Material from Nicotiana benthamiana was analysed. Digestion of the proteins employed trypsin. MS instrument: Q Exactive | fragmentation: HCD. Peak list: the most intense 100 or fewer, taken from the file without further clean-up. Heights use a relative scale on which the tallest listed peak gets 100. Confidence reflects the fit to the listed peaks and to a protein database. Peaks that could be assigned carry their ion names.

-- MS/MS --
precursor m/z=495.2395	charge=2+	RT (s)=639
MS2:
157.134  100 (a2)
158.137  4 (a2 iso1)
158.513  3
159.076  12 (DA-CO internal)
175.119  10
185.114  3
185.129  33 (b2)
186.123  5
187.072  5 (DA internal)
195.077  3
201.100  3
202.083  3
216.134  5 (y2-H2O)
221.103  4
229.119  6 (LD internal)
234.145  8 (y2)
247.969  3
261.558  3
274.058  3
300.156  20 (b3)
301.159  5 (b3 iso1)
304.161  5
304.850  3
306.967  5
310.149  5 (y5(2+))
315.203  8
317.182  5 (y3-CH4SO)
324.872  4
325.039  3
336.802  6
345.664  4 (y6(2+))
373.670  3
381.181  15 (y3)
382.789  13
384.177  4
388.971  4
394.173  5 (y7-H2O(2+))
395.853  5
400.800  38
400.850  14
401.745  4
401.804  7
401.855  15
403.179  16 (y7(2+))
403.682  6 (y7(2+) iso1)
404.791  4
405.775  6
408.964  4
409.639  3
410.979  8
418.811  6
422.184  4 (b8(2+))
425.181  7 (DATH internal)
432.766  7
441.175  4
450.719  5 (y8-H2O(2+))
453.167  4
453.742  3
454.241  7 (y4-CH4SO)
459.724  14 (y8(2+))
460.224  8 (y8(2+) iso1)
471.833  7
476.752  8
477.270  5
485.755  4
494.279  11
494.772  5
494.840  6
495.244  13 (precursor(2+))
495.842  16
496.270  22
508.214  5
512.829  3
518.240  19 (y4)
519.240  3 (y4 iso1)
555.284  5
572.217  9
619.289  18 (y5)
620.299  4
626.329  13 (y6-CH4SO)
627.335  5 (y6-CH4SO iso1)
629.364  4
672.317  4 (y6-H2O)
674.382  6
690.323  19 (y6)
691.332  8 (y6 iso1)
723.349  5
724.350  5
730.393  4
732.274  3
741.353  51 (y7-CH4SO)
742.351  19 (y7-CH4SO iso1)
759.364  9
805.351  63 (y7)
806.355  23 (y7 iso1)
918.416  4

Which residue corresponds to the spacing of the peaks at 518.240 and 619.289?
Here the gap is 101.049, a match for threonine (T) with its residue mass of 101.048.

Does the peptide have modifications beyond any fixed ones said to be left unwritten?
Yes, specifically oxidation on M7.

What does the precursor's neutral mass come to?
988.464 Da, where the mass equals 2 times (m/z − 1.00728).

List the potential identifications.
ALDATHM(+15.99)SK (99%)

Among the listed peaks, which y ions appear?
y2, y3, y4, y5, y6, y7 and y8.

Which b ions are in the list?
b2, b3 and b8.